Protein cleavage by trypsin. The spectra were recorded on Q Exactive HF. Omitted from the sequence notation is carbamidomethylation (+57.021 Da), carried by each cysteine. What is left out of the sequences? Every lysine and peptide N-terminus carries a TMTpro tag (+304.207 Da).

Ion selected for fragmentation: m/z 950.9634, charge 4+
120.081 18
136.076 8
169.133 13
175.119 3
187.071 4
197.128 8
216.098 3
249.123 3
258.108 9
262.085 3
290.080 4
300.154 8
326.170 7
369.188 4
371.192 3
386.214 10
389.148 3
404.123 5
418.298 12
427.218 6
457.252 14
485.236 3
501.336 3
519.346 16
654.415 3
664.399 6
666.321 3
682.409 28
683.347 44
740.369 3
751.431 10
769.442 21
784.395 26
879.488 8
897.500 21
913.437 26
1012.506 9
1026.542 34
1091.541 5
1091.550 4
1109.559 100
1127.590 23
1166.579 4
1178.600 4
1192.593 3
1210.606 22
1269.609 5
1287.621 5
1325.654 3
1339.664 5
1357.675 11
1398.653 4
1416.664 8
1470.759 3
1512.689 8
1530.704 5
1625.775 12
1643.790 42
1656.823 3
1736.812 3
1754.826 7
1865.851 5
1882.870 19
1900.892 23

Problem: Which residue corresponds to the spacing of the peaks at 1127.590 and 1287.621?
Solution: The gap equals 160.031 and corresponds to cysteine (C) with carbamidomethylation, which has a residue mass of 160.031.

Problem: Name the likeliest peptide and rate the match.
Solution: LTYSQETCENLQEMLGELFTPVETPEAPNR
Certainty: confident

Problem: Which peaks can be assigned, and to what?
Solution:
y1: 175.119
y3: 386.214
y4: 457.252
y6: 683.347
y7: 784.395
y8: 913.437
y9: 1012.506
y10: 1109.559
y11: 1210.606
y12: 1357.675
y13: 1470.759
y15: 1656.823
b1: 418.298
b2: 519.346
b3: 682.409
b4: 769.442
b5: 897.500
b6: 1026.542
b7: 1127.590
b8: 1287.621
b9: 1416.664
b10: 1530.704
b11: 1643.790
b13: 1900.892
y3-17: 369.188
y6-17: 666.321
y10-18: 1091.550
y11-18: 1192.593
y12-18: 1339.664
b2-18: 501.336
b3-18: 664.399
b4-18: 751.431
b5-18: 879.488
b8-18: 1269.609
b9-18: 1398.653
b10-18: 1512.689
b11-18: 1625.775
b12-17: 1754.826
b13-18: 1882.870
a3: 654.415
PV-28 internal: 169.133
GE internal: 187.071
PV internal: 197.128
SQ internal: 216.098
FT internal: 249.123
QE internal: 258.108
TC internal: 262.085
CE internal: 290.080
LGE internal: 300.154
PVE internal: 326.170
LQE internal: 371.192
QEM internal: 389.148
CEN internal: 404.123
TPVE internal: 427.218
ENLQ internal: 485.236
imm(F): 120.081
imm(Y): 136.076

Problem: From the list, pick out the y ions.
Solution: y1, y3, y4, y6, y7, y8, y9, y10, y11, y12, y13 and y15.